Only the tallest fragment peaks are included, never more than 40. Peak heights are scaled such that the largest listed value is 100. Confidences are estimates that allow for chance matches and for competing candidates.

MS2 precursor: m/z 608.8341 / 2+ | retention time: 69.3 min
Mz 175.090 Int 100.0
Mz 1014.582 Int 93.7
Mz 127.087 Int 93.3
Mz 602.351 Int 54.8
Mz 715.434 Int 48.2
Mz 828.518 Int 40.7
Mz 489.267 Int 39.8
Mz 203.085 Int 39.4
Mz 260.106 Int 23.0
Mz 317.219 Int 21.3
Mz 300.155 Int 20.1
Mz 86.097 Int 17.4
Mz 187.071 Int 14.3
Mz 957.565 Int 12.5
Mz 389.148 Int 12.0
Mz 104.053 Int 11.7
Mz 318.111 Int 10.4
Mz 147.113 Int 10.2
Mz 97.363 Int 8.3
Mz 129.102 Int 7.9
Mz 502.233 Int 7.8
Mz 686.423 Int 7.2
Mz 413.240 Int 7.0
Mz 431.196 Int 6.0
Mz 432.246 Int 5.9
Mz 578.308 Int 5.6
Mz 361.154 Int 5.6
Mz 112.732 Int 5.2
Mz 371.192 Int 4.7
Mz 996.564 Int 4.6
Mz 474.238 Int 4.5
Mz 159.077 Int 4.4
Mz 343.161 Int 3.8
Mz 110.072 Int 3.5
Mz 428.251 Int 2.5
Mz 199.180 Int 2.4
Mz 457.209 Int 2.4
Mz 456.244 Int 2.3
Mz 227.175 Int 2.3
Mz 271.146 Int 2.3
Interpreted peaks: 86.097 L/I immonium, 104.053 M immonium, 129.102 y1-H2O, 147.113 y1, 159.077 int. GE-CO, 175.090 a2, 187.071 int. GE, 199.180 int. LI-CO, 203.085 b2, 227.175 int. LI, 260.106 b3, 300.155 int. GEL, 317.219 y3, 318.111 int. MGE, 343.161 int. LGDG, 361.154 a4, 389.148 b4, 413.240 int. GELI, 431.196 int. MGEL, 432.246 y4, 474.238 a5, 489.267 y5, 502.233 b5, 602.351 y6, 715.434 y7, 828.518 y8, 957.565 y9, 996.564 y10-H2O, 1014.582 y10
Interpretation: AMGELILGDGLK (99%)
PTMs: none
Monoisotopic mass: 1215.6533 Da
Error: +0.3 ppm
Matched intensity: 82%
Bond coverage: 9 of 11
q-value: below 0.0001
Neutral mass: 1215.654 Da
Order not shown by the fragments: A1-M2, G10-L11

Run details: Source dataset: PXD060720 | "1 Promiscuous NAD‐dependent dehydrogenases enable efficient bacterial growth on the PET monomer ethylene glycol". The sample under study is from Paracoccus denitrificans SD1. Experimental condition: material: cells. The protein sample was treated with trypsin for digestion. Instrument: Orbitrap Exploris 480, HCD.